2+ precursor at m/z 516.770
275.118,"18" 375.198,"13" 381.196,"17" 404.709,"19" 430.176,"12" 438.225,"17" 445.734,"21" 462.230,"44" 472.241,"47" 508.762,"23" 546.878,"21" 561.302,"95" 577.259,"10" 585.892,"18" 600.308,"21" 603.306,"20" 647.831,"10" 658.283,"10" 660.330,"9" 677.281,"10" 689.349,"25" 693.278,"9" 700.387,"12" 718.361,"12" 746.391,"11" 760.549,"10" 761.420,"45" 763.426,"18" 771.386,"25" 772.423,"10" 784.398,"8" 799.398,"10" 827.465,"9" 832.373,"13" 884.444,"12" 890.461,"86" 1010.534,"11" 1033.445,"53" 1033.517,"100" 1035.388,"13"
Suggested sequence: AAEK[Lactyl]VSEAR
Estimated confidence: likely
Fragment ions:
375.198	y3
445.734	y7^2+
462.230	y4
472.241	b4
561.302	y5
761.420	y6
890.461	y7

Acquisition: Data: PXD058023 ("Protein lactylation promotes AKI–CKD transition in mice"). Taxonomy: Mus musculus. Sample details: material: kidney. Cleavage enzyme: trypsin. Instrument of acquisition: timsTOF Pro. Fragments with a clear isotope pattern were recalculated as singly charged ions.